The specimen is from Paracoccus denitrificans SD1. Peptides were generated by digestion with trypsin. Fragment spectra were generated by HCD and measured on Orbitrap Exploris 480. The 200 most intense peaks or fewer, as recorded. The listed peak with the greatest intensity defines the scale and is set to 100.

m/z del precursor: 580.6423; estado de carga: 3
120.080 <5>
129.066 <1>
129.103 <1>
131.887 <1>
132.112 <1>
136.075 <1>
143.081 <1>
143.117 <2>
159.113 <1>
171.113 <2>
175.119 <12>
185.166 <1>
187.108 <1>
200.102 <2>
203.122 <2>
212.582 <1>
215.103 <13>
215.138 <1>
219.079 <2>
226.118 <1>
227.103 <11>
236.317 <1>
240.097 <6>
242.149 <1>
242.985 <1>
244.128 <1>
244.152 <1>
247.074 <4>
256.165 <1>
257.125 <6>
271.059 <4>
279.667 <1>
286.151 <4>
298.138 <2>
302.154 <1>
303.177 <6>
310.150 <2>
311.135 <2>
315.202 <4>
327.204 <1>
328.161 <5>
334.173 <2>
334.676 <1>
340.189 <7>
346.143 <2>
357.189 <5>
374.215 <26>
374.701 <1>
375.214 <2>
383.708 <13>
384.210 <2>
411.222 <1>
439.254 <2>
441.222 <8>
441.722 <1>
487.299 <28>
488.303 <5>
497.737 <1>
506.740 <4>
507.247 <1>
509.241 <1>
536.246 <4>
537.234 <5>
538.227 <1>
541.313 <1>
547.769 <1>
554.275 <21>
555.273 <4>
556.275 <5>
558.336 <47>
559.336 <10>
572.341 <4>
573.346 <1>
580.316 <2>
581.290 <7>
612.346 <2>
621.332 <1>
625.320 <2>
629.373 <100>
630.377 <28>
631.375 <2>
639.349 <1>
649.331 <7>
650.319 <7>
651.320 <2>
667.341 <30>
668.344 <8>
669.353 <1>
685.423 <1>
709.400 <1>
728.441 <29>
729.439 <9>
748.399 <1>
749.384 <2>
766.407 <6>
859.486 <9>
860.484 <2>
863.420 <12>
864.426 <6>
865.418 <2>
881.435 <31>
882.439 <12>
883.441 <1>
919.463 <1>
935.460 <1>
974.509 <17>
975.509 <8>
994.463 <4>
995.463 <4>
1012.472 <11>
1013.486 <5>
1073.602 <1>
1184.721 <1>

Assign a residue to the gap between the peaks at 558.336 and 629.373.
Spacing 71.037 -> alanine (A), residue mass 71.037.

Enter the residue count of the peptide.
A total of 16 residues.

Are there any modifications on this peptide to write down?
No.

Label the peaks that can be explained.
m/z 175.119: y1
m/z 303.177: y2
m/z 374.215: y3
m/z 487.299: y4
m/z 244.152: y4^2+
m/z 558.336: y5
m/z 629.373: y6
m/z 728.441: y7
m/z 859.486: y8
m/z 974.509: y9
m/z 257.125: b2
m/z 328.161: b3
m/z 667.341: b6
m/z 766.407: b7
m/z 881.435: b8
m/z 1012.472: b9
m/z 286.151: y2-NH3
m/z 357.189: y3-NH3
m/z 541.313: y5-NH3
m/z 612.346: y6-NH3
m/z 240.097: b2-NH3
m/z 310.150: b3-H2O
m/z 311.135: b3-NH3
m/z 536.246: b5-H2O
m/z 537.234: b5-NH3
m/z 649.331: b6-H2O
m/z 650.319: b6-NH3
m/z 748.399: b7-H2O
m/z 749.384: b7-NH3
m/z 863.420: b8-H2O
m/z 994.463: b9-H2O
m/z 639.349: a6
m/z 143.081: internal-AA
m/z 143.117: internal-VA-CO
m/z 171.113: internal-VA
m/z 187.108: internal-VD-CO
m/z 200.102: internal-QA
m/z 215.103: internal-VD
m/z 219.079: internal-DM-CO
m/z 227.103: internal-PE
m/z 242.149: internal-VAA
m/z 247.074: internal-DM
m/z 256.165: internal-AAL
m/z 298.138: internal-APE
m/z 302.154: internal-MVA
m/z 327.204: internal-AALA
m/z 340.189: internal-PEL
m/z 346.143: internal-VDM
m/z 411.222: internal-APEL
m/z 439.254: internal-PELV
m/z 375.214: y3 M+1
m/z 488.303: y4 M+1
m/z 559.336: y5 M+1
m/z 630.377: y6 M+1
m/z 631.375: y6 M+2
m/z 651.320: b6-NH3 M+1
m/z 668.344: b6 M+1
m/z 669.353: b6 M+2
m/z 729.439: y7 M+1
m/z 860.484: y8 M+1
m/z 864.426: b8-H2O M+1
m/z 882.439: b8 M+1
m/z 883.441: b8 M+2
m/z 975.509: y9 M+1
m/z 995.463: b9-H2O M+1

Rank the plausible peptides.
QQAPELVDMVAALAQR
Estimated probability: 99%

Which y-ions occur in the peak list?
y1, y2, y3, y4, y5, y6, y7, y8 and y9.

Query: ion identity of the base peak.
What appears at m/z 629.373 is y6, namely the last 6 residues (AALAQR), charge 1+.